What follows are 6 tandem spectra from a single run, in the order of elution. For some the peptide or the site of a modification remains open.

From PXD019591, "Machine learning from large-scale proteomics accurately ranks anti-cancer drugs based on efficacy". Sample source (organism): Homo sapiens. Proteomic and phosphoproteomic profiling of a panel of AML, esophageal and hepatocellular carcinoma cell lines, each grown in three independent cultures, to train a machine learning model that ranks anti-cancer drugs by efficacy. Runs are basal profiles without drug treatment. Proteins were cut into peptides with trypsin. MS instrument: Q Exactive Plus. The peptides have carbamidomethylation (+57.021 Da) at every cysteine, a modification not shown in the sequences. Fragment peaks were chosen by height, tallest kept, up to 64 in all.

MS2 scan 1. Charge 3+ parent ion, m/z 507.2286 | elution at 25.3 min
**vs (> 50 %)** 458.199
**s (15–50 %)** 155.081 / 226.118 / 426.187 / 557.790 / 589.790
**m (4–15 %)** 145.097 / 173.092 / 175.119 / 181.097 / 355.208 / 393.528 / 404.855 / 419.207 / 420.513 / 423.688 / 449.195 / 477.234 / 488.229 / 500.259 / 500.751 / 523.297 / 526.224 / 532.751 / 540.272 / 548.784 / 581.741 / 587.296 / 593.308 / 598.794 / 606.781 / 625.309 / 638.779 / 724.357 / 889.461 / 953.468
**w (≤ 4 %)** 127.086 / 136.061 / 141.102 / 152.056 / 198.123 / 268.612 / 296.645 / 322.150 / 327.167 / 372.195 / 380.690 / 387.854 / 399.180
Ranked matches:
* ATAPQTQHVS(+79.97)PM(+15.99)R (almost certain, 99%)
Ions assigned: a2 at 145.097 | b2-H2O at 155.081 | b2 at 173.092 | y1 at 175.119 | b3-H2O at 226.118 | y2 at 322.150 | int(PQT) at 327.167 | y3-CH4SO at 355.208 | y3 at 419.207 | y10³⁺ at 426.187 | y8-H3PO4²⁺ at 477.234 | y4-H3PO4 at 488.229 | y8²⁺ at 526.224 | y9-NH3²⁺ at 581.741 | y5-H3PO4 at 587.296 | y10-H3PO4²⁺ at 589.790 | y10-CH4SO²⁺ at 606.781 | y11-H3PO4²⁺ at 625.309 | y10²⁺ at 638.779 | y6-H3PO4 at 724.357 | y8-H3PO4 at 953.468

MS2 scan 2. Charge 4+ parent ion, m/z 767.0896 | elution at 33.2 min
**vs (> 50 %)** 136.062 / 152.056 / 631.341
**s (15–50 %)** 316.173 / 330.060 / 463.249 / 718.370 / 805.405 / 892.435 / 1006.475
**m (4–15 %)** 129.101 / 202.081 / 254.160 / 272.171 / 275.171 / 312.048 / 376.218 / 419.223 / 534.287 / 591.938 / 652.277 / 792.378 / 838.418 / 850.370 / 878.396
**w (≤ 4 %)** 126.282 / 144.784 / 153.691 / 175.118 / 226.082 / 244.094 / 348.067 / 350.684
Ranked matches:
* RPT(+79.97)PTFHSSRTS(+79.97)LAGDTSNSSSPASTGAK (less likely, 10%)
* RPT(+79.97)PTFHS(+79.97)SRTSLAGDTSNSSSPASTGAK (less likely, 10%)
* RPT(+79.97)PTFHSS(+79.97)RTSLAGDTSNSSSPASTGAK (less likely, 10%)
* RPTPTFHSS(+79.97)RTS(+79.97)LAGDTSNSSSPASTGAK (less likely, 10%)
Positional isomers that this scan does not fully resolve.
Ions assigned (best match): y1-H2O at 129.101 | int(SN) at 202.081 | int(AGD) at 244.094 | b2 at 254.160 | y3 at 275.171 | y7²⁺ at 316.173 | y8-H2O²⁺ at 350.684 | y4 at 376.218 | y5 at 463.249 | y6 at 534.287 | y7 at 631.341 | y8 at 718.370 | y9 at 805.405 | b14²⁺ at 850.370 | y10 at 892.435 | y11 at 1006.475

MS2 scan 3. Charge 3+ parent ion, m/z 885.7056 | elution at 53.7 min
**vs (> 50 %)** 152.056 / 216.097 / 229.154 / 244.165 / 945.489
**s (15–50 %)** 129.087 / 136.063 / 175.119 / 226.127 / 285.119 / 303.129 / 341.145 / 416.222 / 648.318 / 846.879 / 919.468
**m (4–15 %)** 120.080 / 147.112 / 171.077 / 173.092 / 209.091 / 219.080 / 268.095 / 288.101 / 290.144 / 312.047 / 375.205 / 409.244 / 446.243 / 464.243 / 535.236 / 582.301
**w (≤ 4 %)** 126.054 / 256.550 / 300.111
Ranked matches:
* TNSMSSSGLGS(+79.97)PNRSS(+79.97)PSIICMPK (about even, 60%)
* TNSMSSSGLGS(+79.97)PNRS(+79.97)SPSIICMPK (less likely, 10%)
* TNSMSSSGLGSPNRS(+79.97)S(+79.97)PSIICMPK (less likely, 10%)
Positional isomers that this scan does not fully resolve.
Ions assigned (best match): y1 at 147.112 | b2 at 216.097 | int(SM) at 219.080 | y2 at 244.165 | b3-H2O at 285.119 | b3 at 303.129 | y3 at 375.205 | y8-H2O²⁺ at 464.243 | y4 at 535.236 | y5 at 648.318 | y15-H3PO4²⁺ at 846.879 | y8 at 945.489

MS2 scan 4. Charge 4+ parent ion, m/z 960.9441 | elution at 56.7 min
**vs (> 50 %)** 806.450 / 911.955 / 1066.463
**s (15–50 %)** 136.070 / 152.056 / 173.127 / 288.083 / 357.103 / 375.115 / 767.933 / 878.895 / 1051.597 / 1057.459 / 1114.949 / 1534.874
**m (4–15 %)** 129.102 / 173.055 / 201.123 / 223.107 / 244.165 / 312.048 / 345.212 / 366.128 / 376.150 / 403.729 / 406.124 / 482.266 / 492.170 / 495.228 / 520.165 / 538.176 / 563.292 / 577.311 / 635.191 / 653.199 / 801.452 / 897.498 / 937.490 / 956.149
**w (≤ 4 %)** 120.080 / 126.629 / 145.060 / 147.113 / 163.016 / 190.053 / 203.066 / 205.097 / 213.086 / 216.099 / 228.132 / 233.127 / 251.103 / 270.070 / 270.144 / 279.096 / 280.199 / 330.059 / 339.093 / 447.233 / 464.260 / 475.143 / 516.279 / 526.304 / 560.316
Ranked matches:
* TVSSDGCST(+79.97)PSREEGGCSLASTPATTLHLLQLSGQR (less likely, 20%)
* TVS(+79.97)SDGCSTPSREEGGCSLASTPATTLHLLQLSGQR (less likely, 10%)
* TVSSDGCS(+79.97)TPSREEGGCSLASTPATTLHLLQLSGQR (less likely, 10%)
* TVSS(+79.97)DGCSTPSREEGGCSLASTPATTLHLLQLSGQR (less likely, 5%)
Positional isomers that this scan does not fully resolve.
Ions assigned (best match): a2 at 173.127 | b2 at 201.123 | b3-H2O at 270.144 | y4 at 447.233 | y9²⁺ at 526.304 | y5 at 560.316 | y14²⁺ at 767.933 | y7 at 801.452 | y17²⁺ at 897.498 | y27³⁺ at 956.149 | y9 at 1051.597 | y14 at 1534.874

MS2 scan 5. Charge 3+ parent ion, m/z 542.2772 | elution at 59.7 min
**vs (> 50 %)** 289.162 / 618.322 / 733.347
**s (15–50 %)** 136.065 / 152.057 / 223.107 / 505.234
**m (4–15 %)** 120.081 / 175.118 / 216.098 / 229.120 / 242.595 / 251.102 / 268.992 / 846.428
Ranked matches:
* SYSQSILLDLTDNR (almost certain, 99%)
Ions assigned: y1 at 175.118 | int(SQ) at 216.098 | a2 at 223.107 | int(LD) at 229.120 | b2 at 251.102 | y2 at 289.162 | y4 at 505.234 | y5 at 618.322 | y6 at 733.347 | y7 at 846.428

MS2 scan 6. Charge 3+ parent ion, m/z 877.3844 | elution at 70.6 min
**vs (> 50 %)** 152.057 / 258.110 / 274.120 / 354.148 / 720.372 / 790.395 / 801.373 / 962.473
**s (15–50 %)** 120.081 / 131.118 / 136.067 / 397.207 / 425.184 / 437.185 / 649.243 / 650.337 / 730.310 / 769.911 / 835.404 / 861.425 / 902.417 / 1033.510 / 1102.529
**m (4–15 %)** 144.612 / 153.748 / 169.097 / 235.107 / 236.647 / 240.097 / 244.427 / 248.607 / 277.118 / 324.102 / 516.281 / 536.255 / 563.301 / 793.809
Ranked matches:
* LCYVALDFEQEMATAAS(+79.97)SSSLEK (highly likely, 90%)
* LCYVALDFEQEMATAASS(+79.97)SSLEK (less likely, 5%)
Positional isomers that this scan does not fully resolve.
Ions assigned (best match): imm. F at 120.081 | int(EQ-H2O) at 240.097 | int(EQ) at 258.110 | b2 at 274.120 | int(FE) at 277.118 | int(CY) at 324.102 | b3 at 437.185 | b4 at 536.255 | y5 at 563.301 | y6 at 650.337 | b6 at 720.372 | y8-H3PO4 at 790.395 | b7 at 835.404 | y9-H3PO4 at 861.425 | y10-H3PO4 at 962.473 | y11-H3PO4 at 1033.510